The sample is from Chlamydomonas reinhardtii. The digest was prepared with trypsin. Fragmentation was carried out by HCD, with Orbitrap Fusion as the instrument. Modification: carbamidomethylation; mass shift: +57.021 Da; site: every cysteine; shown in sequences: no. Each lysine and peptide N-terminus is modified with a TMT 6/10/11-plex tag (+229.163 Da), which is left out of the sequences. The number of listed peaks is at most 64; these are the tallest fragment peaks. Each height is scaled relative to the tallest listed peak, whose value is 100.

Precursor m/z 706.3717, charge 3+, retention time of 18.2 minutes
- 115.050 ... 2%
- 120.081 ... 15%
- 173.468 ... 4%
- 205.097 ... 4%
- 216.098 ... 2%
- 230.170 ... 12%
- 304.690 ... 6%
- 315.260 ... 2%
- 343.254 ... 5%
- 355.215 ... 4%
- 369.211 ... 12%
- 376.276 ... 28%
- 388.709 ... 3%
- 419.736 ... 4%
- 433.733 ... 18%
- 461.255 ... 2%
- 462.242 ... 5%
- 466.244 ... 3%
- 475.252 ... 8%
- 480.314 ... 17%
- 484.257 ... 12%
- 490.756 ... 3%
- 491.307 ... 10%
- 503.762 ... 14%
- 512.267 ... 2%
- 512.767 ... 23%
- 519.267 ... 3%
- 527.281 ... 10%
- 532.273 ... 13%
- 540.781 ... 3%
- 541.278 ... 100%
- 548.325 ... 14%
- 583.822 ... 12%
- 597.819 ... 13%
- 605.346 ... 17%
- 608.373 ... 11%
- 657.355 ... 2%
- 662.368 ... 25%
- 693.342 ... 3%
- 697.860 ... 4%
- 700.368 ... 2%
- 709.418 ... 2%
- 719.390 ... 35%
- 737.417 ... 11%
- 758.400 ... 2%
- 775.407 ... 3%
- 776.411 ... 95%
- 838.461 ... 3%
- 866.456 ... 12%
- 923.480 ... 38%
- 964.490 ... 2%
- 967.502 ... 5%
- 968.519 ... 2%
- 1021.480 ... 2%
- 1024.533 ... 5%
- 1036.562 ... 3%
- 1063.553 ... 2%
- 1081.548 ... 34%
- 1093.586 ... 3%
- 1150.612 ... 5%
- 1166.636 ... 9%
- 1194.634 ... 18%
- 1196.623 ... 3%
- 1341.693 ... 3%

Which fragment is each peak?
376.276: y1, 491.307: y2, 548.325: y3, 605.346: y4, 662.368: y5, 719.390: y6, 776.411: y7, 388.709: y7++, 923.480: y8, 462.242: y8++, 1036.562: y9, 1093.586: y10, 1150.612: y11, 343.254: b1, 480.314: b2, 608.373: b3, 304.690: b3++, 737.417: b4, 369.211: b4++, 866.456: b5, 433.733: b5++, 967.502: b6, 484.257: b6++, 1024.533: b7, 512.767: b7++, 1081.548: b8, 541.278: b8++, 1194.634: b9, 597.819: b9++, 1341.693: b10, 758.400: y7-H2O, 475.252: b6-H2O++, 503.762: b7-H2O++, 532.273: b8-H2O++, 315.260: a1, 709.418: a4, 838.461: a5, 1166.636: a9, 700.368: precursor-H2O+++, 115.050: internal-GG, 205.097: internal-FG, 216.098: internal-TGG, 120.081: F immonium, 230.170: tag ion

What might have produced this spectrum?
IHQEETGGLFGGGGGDK
Confidence in the match: 99%
Also possible: n/a

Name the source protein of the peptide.
Ion transport domain-containing protein (CHLRE_10g434600v5, A0A2K3DA34), residues 1112 to 1128.